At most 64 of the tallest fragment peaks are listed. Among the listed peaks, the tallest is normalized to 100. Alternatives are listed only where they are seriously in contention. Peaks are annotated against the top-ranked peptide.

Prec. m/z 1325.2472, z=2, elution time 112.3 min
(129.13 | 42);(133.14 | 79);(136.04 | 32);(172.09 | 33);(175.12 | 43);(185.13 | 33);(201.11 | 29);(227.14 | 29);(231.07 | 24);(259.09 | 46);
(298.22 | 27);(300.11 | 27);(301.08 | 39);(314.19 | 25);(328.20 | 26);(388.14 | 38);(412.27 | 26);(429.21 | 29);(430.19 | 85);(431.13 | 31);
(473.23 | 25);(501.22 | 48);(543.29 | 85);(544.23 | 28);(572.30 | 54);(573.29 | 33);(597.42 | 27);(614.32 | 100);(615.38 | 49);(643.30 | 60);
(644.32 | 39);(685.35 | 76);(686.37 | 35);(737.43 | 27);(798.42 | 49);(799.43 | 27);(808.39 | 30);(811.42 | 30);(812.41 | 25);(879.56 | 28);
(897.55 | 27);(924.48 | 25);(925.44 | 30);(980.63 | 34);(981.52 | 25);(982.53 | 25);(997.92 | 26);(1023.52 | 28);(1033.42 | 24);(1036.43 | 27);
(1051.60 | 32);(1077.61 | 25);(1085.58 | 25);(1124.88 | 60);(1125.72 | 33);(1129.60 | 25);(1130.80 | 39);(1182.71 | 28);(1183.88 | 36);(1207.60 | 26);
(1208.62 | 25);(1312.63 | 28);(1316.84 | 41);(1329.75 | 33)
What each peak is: 175.12: y1 +R, 430.19: y4 +AAL, 501.22: y5 +A, 614.32: y6 +L, 1129.60: y11, 1329.75: y13 +AE, 997.92: y19(2+), 1124.88: y22(2+) +PGV, 201.11: b2 +LS, 1207.60: b13, 412.27: y4-H2O, 597.42: y6-NH3, 1312.63: y13-NH3, 1077.61: b12-NH3, 431.13: y4+i, 615.38: y6+i, 1208.62: b13+i
Best candidate: LSGGSPGVPVDKLIAEESVSLLAAALR, 90%
Elemental formula: C117H201N31O38
Theoretical neutral mass: 2648.4749 Da
Explained intensity: 29%
Bond coverage: 10 of 26
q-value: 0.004
Protein: Monofunctional C1-tetrahydrofolate synthase, mitochondrial (Mthfd1l, Q3V3R1)
Position in protein: 299-325
Taxon: Mus musculus
Residues whose order the peaks leave open: L1-S2, G3-S5, P6-V8, P9-L13, A15-E16, E17-L21, A24-L26

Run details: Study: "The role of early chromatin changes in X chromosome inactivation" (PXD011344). The sample originates from Mus musculus. Experimental condition: strain: TX1072 female embryonic stem cell line or derived clone; material: embryonic stem cell nuclear extract; extract: anti-FLAG immunoprecipitation, on-bead digest. Proteins were cut into peptides with trypsin. Fragmentation by HCD; spectra measured on Orbitrap Fusion. Fragment tolerance: 0.5 m/z.